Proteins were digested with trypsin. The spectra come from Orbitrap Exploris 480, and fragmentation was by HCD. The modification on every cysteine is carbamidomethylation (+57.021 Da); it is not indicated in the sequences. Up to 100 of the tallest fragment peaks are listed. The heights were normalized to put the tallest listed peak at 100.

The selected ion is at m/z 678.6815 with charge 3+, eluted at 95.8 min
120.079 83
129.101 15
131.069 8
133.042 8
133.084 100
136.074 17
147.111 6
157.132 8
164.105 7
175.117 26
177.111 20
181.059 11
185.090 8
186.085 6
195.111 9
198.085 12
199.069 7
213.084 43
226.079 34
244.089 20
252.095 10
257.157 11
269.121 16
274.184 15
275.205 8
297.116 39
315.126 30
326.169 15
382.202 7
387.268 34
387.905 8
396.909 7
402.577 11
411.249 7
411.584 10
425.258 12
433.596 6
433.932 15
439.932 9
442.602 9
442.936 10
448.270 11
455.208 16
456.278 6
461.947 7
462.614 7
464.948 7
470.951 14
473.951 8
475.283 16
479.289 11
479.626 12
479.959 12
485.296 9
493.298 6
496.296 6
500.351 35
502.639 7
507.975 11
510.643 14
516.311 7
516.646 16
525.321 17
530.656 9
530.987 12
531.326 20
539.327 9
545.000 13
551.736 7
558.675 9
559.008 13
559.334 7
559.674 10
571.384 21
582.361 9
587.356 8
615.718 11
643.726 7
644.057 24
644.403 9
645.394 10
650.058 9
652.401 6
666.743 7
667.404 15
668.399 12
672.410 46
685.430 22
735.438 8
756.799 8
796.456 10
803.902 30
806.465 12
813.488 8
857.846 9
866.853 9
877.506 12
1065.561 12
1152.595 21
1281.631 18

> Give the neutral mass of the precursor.
It comes to 2033.023 Da, via (m/z − 1.00728) × 3.

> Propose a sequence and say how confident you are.
ENALPDIESGMAAFIAEKK
Conf.: 99%

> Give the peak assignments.
y1 at 147.11, y2 at 275.21, y4 at 475.28, y6 at 735.44, y7 at 806.47, y8 at 877.51, y10 at 1065.56, y11 at 1152.60, y12 at 1281.63, y15++ at 803.90, b2 at 244.09, b3 at 315.13, y1-H2O at 129.10, b2-H2O at 226.08, b3-H2O at 297.12, int(LPD) at 326.17, int(PDIE) at 455.21, Imm-F at 120.08

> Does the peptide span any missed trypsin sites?
Missed sites: 1, after K18.

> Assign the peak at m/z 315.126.
m/z 315.126 is b3: the first 3 residues (ENA), charge 1+.